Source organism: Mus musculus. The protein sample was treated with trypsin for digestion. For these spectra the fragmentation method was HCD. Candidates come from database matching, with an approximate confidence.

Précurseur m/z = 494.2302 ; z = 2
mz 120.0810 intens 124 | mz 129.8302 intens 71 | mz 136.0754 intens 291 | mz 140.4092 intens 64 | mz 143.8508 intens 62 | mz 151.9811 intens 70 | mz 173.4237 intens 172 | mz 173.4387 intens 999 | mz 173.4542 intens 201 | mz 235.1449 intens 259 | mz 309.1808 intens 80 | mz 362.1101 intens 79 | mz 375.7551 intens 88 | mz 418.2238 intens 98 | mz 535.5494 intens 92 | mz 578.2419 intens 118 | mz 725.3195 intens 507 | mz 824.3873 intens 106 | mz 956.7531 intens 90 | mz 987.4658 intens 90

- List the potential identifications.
  YVFC[Carbamidomethyl]GWR
Reliability: 99%
Alternatives: n/a

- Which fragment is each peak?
  120.0810 (immonium F), 136.0754 (immonium Y), 235.1449 (a2), 418.2238 (y3), 578.2419 (y4), 725.3195 (y5), 824.3873 (y6)

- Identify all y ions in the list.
  y3, y4, y5 and y6.

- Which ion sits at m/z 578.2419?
  What appears at m/z 578.2419 is y4, namely the last 4 residues (CGWR), charge 1+.

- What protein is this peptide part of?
  Disintegrin and metalloproteinase domain-containing protein 32 (Adam32, Q8K410), residues 543 to 549.

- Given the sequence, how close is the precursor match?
  Taking 494.2289 as the calculated m/z, the error equals +2.6 ppm.